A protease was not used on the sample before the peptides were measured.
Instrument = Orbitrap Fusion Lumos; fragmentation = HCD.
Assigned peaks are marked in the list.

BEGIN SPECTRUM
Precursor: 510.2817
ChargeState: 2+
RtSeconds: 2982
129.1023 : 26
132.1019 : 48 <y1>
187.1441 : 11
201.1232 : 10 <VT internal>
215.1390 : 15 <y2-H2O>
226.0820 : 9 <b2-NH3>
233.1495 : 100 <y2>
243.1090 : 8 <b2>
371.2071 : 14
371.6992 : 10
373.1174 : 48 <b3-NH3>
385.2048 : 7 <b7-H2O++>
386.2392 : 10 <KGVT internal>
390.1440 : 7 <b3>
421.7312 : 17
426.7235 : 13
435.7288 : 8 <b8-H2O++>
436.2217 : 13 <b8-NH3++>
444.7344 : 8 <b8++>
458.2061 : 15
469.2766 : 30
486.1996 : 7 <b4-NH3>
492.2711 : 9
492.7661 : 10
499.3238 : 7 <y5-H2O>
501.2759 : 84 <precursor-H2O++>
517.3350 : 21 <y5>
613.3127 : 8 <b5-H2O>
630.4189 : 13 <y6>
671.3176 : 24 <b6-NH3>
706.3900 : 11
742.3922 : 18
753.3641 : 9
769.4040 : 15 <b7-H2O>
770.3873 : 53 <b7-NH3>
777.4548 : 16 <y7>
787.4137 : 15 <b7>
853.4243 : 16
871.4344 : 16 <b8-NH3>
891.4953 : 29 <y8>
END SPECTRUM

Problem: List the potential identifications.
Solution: QNM[Oxidation]IKGVTL 99%